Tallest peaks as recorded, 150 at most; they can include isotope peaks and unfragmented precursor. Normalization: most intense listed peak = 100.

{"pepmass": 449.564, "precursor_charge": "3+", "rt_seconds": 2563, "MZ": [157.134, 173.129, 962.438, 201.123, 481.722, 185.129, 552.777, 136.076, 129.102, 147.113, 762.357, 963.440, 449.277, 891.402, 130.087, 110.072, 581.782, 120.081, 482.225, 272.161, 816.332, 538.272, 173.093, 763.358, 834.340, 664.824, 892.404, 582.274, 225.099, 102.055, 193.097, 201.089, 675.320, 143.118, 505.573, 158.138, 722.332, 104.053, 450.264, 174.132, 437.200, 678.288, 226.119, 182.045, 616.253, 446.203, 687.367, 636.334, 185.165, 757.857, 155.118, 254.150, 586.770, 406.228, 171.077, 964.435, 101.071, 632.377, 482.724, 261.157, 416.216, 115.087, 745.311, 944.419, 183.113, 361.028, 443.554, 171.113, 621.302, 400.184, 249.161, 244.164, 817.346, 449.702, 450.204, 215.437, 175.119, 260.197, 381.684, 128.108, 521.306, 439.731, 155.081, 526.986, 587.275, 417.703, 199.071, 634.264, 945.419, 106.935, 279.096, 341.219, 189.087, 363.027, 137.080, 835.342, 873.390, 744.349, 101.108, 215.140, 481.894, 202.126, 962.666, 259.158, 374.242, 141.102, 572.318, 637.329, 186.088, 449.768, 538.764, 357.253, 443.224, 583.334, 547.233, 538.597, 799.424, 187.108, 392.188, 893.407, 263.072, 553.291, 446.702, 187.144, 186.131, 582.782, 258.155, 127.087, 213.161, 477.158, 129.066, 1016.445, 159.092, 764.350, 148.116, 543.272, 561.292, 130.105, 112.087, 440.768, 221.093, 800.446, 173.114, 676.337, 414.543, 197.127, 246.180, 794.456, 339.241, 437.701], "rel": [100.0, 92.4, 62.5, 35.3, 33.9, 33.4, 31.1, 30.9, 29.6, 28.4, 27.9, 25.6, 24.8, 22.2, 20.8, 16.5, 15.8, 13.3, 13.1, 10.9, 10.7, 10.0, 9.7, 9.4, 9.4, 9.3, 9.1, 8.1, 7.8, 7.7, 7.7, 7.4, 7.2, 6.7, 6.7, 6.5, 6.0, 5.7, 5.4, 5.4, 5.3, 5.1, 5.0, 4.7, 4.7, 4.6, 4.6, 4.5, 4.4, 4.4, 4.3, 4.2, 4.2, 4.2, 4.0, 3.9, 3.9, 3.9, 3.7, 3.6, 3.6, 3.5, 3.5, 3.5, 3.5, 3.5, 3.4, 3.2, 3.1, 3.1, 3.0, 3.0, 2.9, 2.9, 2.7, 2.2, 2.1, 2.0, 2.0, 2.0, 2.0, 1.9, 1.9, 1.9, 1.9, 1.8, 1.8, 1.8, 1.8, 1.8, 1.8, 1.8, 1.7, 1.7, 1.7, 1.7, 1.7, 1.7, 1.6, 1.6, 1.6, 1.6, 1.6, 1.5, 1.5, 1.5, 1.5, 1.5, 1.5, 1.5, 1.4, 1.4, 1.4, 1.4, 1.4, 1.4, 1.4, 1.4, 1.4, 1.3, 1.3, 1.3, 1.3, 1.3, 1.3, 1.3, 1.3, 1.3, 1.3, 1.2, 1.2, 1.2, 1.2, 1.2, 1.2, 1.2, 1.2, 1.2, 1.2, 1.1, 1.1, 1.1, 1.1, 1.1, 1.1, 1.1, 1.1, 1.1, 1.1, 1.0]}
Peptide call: KKQAELDEEEK
Confidence: 65%
Measured neutral mass: 1345.670 Da
Fragment annotation:
imm. Q 101.07
a1 101.11
imm. E 102.06
b2 2+ 129.10
y1-NH3 130.09
y1 147.11
y1 isotope 148.12
y6 2+ 381.68
y7-H2O 2+ 437.20
y7-H2O 2+ isotope 437.70
y7 2+ 446.20
y7 2+ isotope 446.70
y8 2+ 481.72
y8 2+ isotope 482.23
y8 2+ 2nd isotope 482.72
y6-H2O 744.35
y6 762.36
y6 isotope 763.36
y7-H2O 873.39
y7 891.40
y7 isotope 892.40
y7 2nd isotope 893.41
y8-H2O 944.42
y8-H2O isotope 945.42
y8 962.44
y8 isotope 963.44
y8 2nd isotope 964.44

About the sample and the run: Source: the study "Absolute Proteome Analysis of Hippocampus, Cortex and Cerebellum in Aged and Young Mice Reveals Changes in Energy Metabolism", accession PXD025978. Sample species: Mus musculus. Recorded for this sample: strain: C57BL/10J; extract: SDS lysate, MED FASP LysC and trypsin digest. Peptides were produced with trypsin as the protease. Setup: Q Exactive HF, HCD.